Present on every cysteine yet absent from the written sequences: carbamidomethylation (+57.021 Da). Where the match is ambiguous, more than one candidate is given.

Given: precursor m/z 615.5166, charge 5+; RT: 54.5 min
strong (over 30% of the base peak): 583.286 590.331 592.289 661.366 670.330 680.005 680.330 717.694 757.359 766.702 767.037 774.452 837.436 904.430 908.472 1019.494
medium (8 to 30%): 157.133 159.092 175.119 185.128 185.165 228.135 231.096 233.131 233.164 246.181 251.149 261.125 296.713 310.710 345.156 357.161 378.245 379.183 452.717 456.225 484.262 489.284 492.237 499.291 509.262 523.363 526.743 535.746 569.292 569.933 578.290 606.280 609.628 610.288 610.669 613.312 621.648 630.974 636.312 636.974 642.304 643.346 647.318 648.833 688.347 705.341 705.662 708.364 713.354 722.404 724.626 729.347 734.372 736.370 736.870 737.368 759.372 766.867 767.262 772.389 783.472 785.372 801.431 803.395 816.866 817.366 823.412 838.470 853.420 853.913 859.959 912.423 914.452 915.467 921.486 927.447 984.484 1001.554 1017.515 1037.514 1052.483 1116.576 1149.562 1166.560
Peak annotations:
157.133  a2
175.119  y1
185.128  b2
310.710  b6^2
357.161  internal PMQ
379.183  y7^2
452.717  y8^2
456.225  internal PMQV
484.262  y4
509.262  y9^2
523.363  b5
613.312  y5
670.330  y6
688.347  y12^2
736.870  y13^2
737.368  y13^2 isotope
757.359  y7
772.389  y14^2
783.472  b7
801.431  b14^2
904.430  y8
915.467  b16^2
921.486  b25^3
1017.515  y9
1116.576  y10
Proposed peptide: LAKPLPYTESSK(gg)TAPMQVLFSGEATHR (good, 90%)
PTMs: a diglycine remnant of ubiquitin on K12
Molecular formula: C136H217N37O42S
Calculated mass: 3072.5703 Da
Precursor mass error: -7.7 ppm
Matched intensity: 24%
Bonds covered: 17 of 26
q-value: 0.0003
Measured neutral mass: 3072.547 Da
Order taken from the database: L1-A2, K3-L5, T8-T13, A24-T25
Another precursor seems to contribute: NKHGETSASASLLEEADYEALVK (4+), giving y2 246.181, y6 722.404, y7 837.436, y8 908.472, b9 912.423, y9 1037.514, y10 1166.560

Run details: The sample under study is from Mus musculus. The study asks whether the muscle-specific E3 ubiquitin ligase MuRF1 is required for muscle wasting caused by pancreatic cancer. Wild-type and MuRF1 knockout mice received orthotopic KPC pancreatic tumor cells or saline (sham), and tibialis anterior muscles were collected over tumor progression. This dataset covers the ubiquitinome, measured on pooled muscle samples per group. The sample: material: tibialis anterior muscle (pooled); extract: diGly (K-ε-GG) ubiquitin remnant peptide enrichment. Proteolysis was carried out with trypsin. Note that the data were acquired on Orbitrap Fusion Lumos with HCD fragmentation.